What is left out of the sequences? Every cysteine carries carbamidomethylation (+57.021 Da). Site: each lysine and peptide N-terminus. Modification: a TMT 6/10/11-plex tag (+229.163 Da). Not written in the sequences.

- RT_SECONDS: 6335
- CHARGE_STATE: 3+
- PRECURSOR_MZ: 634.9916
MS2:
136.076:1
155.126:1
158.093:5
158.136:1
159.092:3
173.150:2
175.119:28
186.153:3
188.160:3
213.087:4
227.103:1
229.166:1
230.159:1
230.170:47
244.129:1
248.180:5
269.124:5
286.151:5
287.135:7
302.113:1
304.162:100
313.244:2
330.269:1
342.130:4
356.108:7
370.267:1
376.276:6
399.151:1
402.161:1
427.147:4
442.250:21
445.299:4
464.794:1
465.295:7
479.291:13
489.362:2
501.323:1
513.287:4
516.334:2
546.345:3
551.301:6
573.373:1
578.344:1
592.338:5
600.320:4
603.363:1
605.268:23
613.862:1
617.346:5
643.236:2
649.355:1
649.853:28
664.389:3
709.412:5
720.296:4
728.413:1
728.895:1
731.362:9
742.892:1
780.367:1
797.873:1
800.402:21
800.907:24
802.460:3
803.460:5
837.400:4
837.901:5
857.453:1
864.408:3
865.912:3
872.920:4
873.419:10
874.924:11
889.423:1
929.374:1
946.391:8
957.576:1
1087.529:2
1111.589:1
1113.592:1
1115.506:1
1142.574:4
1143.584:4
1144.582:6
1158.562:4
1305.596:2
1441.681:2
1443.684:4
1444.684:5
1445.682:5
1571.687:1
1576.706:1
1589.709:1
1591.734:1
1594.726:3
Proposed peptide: PDASKPEDWDER
Reliability: 0.99
Chemical formula: C77[13C]8H129N19[15N]2O28; Calculated mass: 1901.9525 Da; Error: +0.2 ppm; Bonds covered: 9 of 11; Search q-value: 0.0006; Source protein: Calreticulin (CALR, P27797); Residues: 211-222; Organism: Homo sapiens; Neutral mass: 1901.953 Da; Specificity: one end was not made by the enzyme; Order not shown by the fragments: P1-D2, P6-E7
Labelled peaks: y1-NH3 (158.093), immonium W (159.092), y1 (175.119), int PE (227.103), cleaved tag (230.170), y2-H2O (286.151), y2-NH3 (287.135), int DW (302.113), y2 (304.162), int PED (342.130), y3-NH3 (402.161), b2 (442.250), int SK (445.299), b5++ (479.291), b3 (513.287), int ASK (516.334), b7++ (592.338), b4 (600.320), y4 (605.268), int PEDWD (643.236), b8++ (649.853), y5 (720.296), y10++ (731.362), b9++ (742.892), y11-NH3++ (780.367), b10++ (800.402), b10++ M+1 (800.907), y7 (946.391), b5 (957.576), y10-NH3 (1444.684), y10-NH3 M+1 (1445.682)

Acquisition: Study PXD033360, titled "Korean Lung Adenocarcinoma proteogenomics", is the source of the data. Sample species: Homo sapiens. Proteogenomic study of lung adenocarcinoma in never-smokers lacking EGFR and ALK alterations, integrating genome, transcriptome and TMT-based proteome and phosphoproteome of tumors and adjacent normal tissue. Tumors were classified into proliferation, immune, angiogenesis and metabolism subgroups with distinct outcomes. Each run is one high-pH fraction of a TMT 10-plex set mixing several patients' samples. Sample details: material: lung tissue; clinical group: never-smoker lung adenocarcinoma without EGFR or ALK alteration; extract: tryptic peptides, high-pH reversed-phase fraction, global proteome; fraction: 10. Digestion was done with trypsin. The fragmentation method was HCD, and the measurements were made on Q Exactive.